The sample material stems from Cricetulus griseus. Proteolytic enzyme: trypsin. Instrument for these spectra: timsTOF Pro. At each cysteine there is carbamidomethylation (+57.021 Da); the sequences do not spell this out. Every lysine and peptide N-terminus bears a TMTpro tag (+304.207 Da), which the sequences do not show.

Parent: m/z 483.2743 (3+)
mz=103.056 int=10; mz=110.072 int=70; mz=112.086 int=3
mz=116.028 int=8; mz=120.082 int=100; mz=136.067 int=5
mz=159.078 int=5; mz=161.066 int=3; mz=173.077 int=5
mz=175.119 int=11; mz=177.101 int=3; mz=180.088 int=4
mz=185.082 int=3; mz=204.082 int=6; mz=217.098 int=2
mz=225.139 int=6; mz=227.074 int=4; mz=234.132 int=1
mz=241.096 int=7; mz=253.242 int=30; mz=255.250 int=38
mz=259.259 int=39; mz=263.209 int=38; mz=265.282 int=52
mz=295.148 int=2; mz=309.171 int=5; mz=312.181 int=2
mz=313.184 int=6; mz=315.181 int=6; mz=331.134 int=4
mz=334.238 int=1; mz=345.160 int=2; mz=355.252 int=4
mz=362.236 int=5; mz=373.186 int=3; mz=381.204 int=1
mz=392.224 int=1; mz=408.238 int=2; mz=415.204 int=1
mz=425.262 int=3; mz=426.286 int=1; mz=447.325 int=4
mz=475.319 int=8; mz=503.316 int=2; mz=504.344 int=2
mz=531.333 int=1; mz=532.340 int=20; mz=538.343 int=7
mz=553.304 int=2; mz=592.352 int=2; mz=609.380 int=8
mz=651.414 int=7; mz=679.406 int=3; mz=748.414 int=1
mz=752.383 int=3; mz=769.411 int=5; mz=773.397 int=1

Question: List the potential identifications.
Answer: {"GLGFCALIHR": 0.99}

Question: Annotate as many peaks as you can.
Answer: 110.07 immonium H, 112.09 immonium R-NH3, 120.08 immonium F, 175.12 y1, 295.15 y2-NH3, 312.18 y2, 334.24 a1, 345.16 internal CAL, 362.24 b1, 408.24 y3-NH3, 425.26 y3, 447.33 a2, 475.32 b2, 504.34 a3, 532.34 b3, 538.34 y4, 592.35 y5-NH3, 609.38 y5, 651.41 a4, 679.41 b4, 752.38 y6-NH3, 769.41 y6

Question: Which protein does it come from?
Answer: Actinin, alpha 1 (Actn1, A0A8C2M8H1), residues 176 to 185 (other genes whose proteins hold it: 1).

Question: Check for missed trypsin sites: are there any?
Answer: No missed sites.

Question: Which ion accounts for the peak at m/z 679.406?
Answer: The peak at m/z 679.406 is b4: the first 4 residues (GLGF), charge 1+.

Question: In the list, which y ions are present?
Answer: y1, y2, y3, y4, y5 and y6.